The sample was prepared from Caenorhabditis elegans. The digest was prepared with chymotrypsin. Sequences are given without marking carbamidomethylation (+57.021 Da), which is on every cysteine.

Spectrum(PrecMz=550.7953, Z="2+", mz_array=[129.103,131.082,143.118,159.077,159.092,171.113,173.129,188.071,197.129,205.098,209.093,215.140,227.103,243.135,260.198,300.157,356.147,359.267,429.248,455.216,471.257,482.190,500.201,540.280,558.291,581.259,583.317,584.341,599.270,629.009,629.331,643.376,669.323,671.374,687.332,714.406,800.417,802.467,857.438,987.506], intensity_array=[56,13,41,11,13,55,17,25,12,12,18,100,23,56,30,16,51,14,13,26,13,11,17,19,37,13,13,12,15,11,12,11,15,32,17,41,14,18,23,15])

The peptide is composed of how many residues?
The peptide is 10 residues long.

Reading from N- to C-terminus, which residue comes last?
The residue is leucine or isoleucine (L/I).

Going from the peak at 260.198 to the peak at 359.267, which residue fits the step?
Measured gap 99.069 versus residue mass 99.068: a match to valine (V).

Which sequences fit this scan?
LEGSPEEVKL
ID confidence: almost certain

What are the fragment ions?
215.140 = a2, 243.135 = b2, 260.198 = y2, 300.157 = b3, 356.147 = PEE internal, 359.267 = y3, 455.216 = PEEV internal, 714.406 = y6, 987.506 = y9